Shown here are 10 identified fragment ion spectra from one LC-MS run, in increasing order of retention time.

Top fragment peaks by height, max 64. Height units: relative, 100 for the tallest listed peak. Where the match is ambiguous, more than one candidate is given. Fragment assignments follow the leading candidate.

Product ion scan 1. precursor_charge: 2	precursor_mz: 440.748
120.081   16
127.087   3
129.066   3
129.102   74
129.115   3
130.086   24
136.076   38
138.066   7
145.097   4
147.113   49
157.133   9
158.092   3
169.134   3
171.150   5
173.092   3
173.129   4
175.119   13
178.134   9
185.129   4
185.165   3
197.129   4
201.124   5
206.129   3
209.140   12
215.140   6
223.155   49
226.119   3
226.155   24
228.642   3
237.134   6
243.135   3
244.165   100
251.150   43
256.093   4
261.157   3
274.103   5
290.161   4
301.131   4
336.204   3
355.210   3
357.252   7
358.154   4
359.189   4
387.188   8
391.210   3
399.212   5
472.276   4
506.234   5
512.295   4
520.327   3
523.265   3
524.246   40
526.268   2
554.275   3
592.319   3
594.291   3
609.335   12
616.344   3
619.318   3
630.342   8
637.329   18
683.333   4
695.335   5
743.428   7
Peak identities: y_1 +K = 147.113, y_2 +P = 244.165, y_3 +I = 357.252, y_4 +D = 472.276, y_6 +GT = 630.342, y_7 +L = 743.428, b_2 +HL = 251.150, b_5 +GTD = 524.246, b_6 +I = 637.329, y_1-18 = 129.102, y_1-17 = 130.086, y_2-18 = 226.155, b_3-18 = 290.161, b_4-18 = 391.210, b_5-18 = 506.234, b_6-18 = 619.318, a_2 = 223.155, a_6 = 609.335, int(GTD-18) = 256.093, int(GTD) = 274.103, int(LGTD) = 387.188
Match: HLGTDIPK, 0.99
Calculated mass: 879.4814 Da; Bonds covered: 6 of 7

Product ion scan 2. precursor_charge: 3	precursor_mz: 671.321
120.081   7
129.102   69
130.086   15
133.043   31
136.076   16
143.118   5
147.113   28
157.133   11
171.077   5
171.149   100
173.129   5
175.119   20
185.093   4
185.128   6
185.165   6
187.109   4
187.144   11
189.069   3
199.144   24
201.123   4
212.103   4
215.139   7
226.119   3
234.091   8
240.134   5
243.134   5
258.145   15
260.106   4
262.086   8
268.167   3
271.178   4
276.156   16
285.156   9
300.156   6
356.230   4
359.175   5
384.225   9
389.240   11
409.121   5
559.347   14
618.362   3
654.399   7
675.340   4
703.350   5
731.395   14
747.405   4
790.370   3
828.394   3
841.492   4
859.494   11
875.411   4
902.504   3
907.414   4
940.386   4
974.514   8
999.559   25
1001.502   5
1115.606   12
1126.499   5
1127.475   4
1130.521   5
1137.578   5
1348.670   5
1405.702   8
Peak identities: y_1 +K = 147.113, y_2 +E = 276.156, y_3 +L = 389.240, y_5 +GL = 559.347, y_7 +GD = 731.395, y_8 +K = 859.494, y_9 +D = 974.514, y_10 +Y = 1137.578, y_12 +PN = 1348.670, y_13 +G = 1405.702, y_13(2+) = 703.350, y_16(2+) +C(cam)TM(ox) = 907.414, b_2 +VV = 199.144, b_3 +C(cam) = 359.175, y_1-18 = 129.102, y_1-17 = 130.086, y_2-18 = 258.145, y_16-64(2+) = 875.411, a_2 = 171.149, int(PN) = 212.103, int(LE-28) = 215.139, int(C(cam)T-28) = 234.091, int(LE) = 243.134, int(VC(cam)) = 260.106, int(C(cam)T) = 262.086, int(C(cam)TM(ox)) = 409.121, Imm-C(cam) = 133.043, Imm-Y = 136.076
Match: VVC(cam)TM(ox)GPNYDKGDGLLEK, 0.99
Calculated mass: 2010.9391 Da; Bonds covered: 12 of 17

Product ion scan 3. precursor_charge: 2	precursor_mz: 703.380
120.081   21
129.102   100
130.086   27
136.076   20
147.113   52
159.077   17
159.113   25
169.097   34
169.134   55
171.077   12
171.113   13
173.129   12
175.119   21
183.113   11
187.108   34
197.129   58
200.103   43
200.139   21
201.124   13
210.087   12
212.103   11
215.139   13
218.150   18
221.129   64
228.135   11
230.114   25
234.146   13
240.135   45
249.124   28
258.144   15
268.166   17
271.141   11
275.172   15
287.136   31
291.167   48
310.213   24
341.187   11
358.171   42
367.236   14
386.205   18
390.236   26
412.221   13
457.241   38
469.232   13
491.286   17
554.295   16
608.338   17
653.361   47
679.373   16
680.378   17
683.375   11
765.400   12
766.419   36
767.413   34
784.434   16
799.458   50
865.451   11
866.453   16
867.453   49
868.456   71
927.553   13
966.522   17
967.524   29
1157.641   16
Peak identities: y_1 +K = 147.113, y_2 +A = 218.150, y_7 = 799.458, y_8 +K = 927.553, y_10 +TE = 1157.641, b_2 +TF = 249.124, y_1-18 = 129.102, y_1-17 = 130.086, y_2-18 = 200.139, y_2-17 = 201.124, a_2 = 221.129, Imm-F = 120.081
Match: TFTEKPELELAK, 0.90
Calculated mass: 1404.7500 Da; Bonds covered: 5 of 11

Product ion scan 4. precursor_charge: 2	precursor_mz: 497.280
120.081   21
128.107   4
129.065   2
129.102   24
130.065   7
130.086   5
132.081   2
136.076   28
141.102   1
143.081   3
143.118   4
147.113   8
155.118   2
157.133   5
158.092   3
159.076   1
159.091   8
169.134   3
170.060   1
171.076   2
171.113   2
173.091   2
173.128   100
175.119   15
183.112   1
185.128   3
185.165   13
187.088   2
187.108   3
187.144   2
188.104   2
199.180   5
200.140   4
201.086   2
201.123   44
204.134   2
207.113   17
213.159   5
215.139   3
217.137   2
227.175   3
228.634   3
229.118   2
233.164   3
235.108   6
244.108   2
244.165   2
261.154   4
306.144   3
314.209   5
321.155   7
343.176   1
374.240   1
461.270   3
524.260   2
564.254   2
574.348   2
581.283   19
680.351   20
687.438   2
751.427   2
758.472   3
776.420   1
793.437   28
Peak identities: y_1 +R = 175.119, y_3 +WY = 524.260, y_4 +G = 581.283, y_5 +V = 680.351, y_6 +I = 793.437, b_2 +TV = 201.123, b_3 +I = 314.209, y_1-17 = 158.092, y_2-17 = 321.155, y_4-17 = 564.254, b_2-18 = 183.112, a_2 = 173.128, int(VI-28) = 185.165, int(VI) = 213.159, int(GW) = 244.108, int(VGW) = 343.176, Imm-Y = 136.076, Imm-W = 159.091
Match: TVIVGWYR, 0.99
Calculated mass: 992.5444 Da; Bonds covered: 5 of 7

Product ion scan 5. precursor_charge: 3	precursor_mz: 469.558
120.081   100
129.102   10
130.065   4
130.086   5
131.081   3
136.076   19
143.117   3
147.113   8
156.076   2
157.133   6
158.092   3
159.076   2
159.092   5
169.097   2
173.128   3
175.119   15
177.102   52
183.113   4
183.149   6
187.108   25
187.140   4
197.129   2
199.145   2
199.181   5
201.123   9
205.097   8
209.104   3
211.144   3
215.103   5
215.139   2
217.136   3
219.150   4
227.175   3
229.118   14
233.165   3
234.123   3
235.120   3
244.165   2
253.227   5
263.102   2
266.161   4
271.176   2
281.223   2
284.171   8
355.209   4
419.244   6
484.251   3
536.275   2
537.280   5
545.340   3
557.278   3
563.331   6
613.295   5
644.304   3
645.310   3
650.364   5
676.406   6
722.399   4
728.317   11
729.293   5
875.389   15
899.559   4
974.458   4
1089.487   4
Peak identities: y_1 +K = 147.113, y_2 +H = 284.171, y_3 +A = 355.209, y_4 +E = 484.251, y_5 +E = 613.295, y_6 +D = 728.317, y_7 +F = 875.389, y_8 +V = 974.458, y_9 +D = 1089.487, b_2 +GF = 205.097, y_1-18 = 129.102, y_1-17 = 130.086, y_2-18 = 266.161, a_2 = 177.102, int(DV-28) = 187.108, int(ID-28) = 201.123, int(AH) = 209.104, int(DV) = 215.103, int(ID) = 229.118, int(FD) = 263.102, Imm-F = 120.081
Match: GFIDVFDEEAHK, 0.99
Calculated mass: 1405.6514 Da; Bonds covered: 10 of 11

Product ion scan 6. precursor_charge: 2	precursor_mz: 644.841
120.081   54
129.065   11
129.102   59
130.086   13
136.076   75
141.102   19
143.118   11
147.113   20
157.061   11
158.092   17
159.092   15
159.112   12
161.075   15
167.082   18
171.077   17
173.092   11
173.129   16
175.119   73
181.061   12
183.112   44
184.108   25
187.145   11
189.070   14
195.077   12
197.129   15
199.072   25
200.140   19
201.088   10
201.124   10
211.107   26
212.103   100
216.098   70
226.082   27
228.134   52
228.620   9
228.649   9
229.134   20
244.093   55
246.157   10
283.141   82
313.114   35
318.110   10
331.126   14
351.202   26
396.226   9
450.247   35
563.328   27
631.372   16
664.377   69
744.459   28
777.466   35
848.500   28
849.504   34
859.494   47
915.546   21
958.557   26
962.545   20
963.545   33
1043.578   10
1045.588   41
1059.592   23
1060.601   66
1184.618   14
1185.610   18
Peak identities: y_1 +R = 175.119, y_5 = 631.372, y_6 +L = 744.459, y_7 +D = 859.494, y_8 +V = 958.557, y_9 +S = 1045.588, b_2 +NE = 244.093, b_3 +S = 331.126, y_1-17 = 158.092, b_2-18 = 226.082, b_3-18 = 313.114, a_2 = 216.098
Match: NESVDLTEIIR, 0.99
Calculated mass: 1287.6670 Da; Bonds covered: 6 of 10

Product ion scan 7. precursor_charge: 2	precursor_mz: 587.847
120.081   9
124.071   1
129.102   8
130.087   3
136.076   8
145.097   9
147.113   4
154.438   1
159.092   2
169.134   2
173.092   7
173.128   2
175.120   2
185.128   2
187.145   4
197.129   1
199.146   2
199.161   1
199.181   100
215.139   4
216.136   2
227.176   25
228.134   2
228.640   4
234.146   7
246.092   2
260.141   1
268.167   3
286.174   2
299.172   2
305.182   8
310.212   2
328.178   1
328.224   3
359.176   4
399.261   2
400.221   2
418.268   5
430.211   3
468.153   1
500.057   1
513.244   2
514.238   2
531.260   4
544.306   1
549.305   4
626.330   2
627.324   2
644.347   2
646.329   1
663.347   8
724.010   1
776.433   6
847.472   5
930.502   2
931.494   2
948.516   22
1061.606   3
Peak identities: y_1 +K = 147.113, y_2 +S = 234.146, y_3 +A = 305.182, y_4 +L = 418.268, y_5 +M = 549.305, y_6 +N = 663.347, y_7 +L = 776.433, y_8 +A = 847.472, y_9 +T = 948.516, y_10 +I = 1061.606, b_2 +II = 227.176, b_3 +T = 328.224, b_4 +A = 399.261, y_1-18 = 129.102, y_1-17 = 130.087, y_2-18 = 216.136, y_6-17 = 646.329, y_9-18 = 930.502, y_9-17 = 931.494, b_3-18 = 310.212, a_2 = 199.181, int(TA-28) = 145.097, int(TA) = 173.092, int(AL) = 185.128, int(IT-28) = 187.145, int(IT-18) = 197.129, int(IT) = 215.139, int(LN) = 228.134, int(NM) = 246.092, int(ITA-18) = 268.167, int(ITA) = 286.174, int(ALN) = 299.172, int(LNM) = 359.176, int(TALN) = 400.221, int(ALNM) = 430.211
Match: IITALNMLASK, 0.99
Calculated mass: 1173.6791 Da; Bonds covered: 10 of 10

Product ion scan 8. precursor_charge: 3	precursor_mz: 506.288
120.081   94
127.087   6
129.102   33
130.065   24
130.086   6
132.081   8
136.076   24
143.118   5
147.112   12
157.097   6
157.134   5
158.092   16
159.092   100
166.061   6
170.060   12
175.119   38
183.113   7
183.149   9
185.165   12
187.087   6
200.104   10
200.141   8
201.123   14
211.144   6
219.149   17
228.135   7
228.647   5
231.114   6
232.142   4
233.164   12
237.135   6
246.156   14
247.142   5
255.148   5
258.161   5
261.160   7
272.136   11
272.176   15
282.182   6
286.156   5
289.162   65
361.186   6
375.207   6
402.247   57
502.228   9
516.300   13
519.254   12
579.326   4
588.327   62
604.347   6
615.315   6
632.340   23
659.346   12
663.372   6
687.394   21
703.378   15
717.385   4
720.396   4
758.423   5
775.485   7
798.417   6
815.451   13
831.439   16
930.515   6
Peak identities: y_1 +R = 175.119, y_2 +A = 246.156, y_3 +D = 361.186, y_7 = 659.346, y_8 +V = 758.423, y_12(2+) = 579.326, y_1-17 = 158.092, a_2 = 185.165, Imm-F = 120.081
Match: LVFVNSVVGGAIDAR, 0.90
Calculated mass: 1515.8409 Da; Bonds covered: 6 of 14

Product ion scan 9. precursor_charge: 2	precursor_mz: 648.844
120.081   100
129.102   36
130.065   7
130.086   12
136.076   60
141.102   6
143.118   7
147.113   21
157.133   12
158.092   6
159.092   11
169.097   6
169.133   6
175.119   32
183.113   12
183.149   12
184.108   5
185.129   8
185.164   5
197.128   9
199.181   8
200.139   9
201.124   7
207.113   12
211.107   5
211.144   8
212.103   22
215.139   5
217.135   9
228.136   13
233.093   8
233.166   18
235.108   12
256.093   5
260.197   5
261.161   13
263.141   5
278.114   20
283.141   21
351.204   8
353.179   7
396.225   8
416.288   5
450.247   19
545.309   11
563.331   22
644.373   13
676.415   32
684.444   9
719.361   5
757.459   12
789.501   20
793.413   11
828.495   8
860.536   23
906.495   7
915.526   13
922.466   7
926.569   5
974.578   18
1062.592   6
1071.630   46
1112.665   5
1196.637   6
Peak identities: y_1 +K = 147.113, y_4 +LGV = 416.288, y_7 +DFD = 793.413, y_8 +I = 906.495, b_2 +YN = 278.114, y_1-18 = 129.102, y_1-17 = 130.086, Imm-F = 120.081, Imm-Y = 136.076
Match: YNLIDFDLGVK, 0.99
Calculated mass: 1295.6762 Da; Bonds covered: 5 of 10

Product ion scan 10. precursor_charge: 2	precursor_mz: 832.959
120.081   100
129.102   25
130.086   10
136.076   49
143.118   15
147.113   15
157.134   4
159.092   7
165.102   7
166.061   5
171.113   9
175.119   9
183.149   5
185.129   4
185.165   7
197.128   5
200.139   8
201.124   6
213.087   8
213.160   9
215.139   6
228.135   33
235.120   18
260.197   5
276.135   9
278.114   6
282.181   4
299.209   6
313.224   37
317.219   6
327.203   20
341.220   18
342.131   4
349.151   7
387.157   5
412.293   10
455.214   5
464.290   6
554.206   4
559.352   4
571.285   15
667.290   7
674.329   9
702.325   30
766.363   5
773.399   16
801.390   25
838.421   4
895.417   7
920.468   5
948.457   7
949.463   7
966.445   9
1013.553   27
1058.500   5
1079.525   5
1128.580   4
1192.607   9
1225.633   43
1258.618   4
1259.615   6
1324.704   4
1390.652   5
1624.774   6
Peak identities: y_1 +K = 147.113, y_2 +I = 260.197, y_9 = 1013.553, y_10 +D = 1128.580, y_11 +P = 1225.633, y_12 +V = 1324.704, b_2 +LG = 171.113, b_3 +G = 228.135, b_4 +I = 341.220, y_1-18 = 129.102, y_1-17 = 130.086, y_3-18 = 313.224, a_2 = 143.118, a_3 = 200.139, int(GGIV) = 327.203, int(PDE) = 342.131, int(PDPDE) = 554.206
Match: LGGIVPDPDEVIEAIK, 0.99
Calculated mass: 1663.9033 Da; Bonds covered: 8 of 15

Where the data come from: The proteins were cleaved with trypsin. Mass spectrometer Q Exactive HF, fragmentation HCD.